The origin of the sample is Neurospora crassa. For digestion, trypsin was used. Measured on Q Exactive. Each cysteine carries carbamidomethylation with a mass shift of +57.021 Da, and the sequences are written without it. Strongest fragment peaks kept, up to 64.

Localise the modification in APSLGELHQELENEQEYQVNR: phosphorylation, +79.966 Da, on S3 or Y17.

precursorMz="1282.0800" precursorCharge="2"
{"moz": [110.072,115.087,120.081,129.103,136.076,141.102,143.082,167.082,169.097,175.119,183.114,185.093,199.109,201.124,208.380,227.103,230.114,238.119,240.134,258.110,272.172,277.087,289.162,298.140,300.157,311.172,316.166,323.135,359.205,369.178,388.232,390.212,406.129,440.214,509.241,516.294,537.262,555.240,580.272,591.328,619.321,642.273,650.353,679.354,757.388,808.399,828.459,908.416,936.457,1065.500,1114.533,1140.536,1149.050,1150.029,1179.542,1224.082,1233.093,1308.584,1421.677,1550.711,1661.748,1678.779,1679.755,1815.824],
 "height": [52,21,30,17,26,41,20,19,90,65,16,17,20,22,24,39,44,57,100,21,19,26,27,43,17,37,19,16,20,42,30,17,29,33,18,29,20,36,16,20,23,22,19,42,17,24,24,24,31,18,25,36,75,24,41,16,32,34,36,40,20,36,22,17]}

Site: S3. Peptide: APS[Phospho]LGELHQELENEQEYQVNR. y5 at 679.354, y9 at 1179.542 and y12 at 1550.711 can be explained by S3 but not by Y17.

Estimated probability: 99%
Marked peaks:
169.097,b2
1149.050,y19-98^2
175.119,y1
238.119,b3-98
110.072,immonium H
230.114,QE-28 internal
679.354,y5
141.102,a2
1179.542,y9
1550.711,y12
1421.677,y11
1678.779,y13
1308.584,y10
1233.093,precursor-98^2
936.457,y7
388.232,y3
516.294,y4
289.162,y2
136.076,immonium Y
1114.533,y18^2
908.416,y14^2
808.399,y6
258.110,QE internal
1661.748,y13-17
537.262,b6-98
650.353,b7-98
1065.500,y8
1815.824,y14
300.157,LGE internal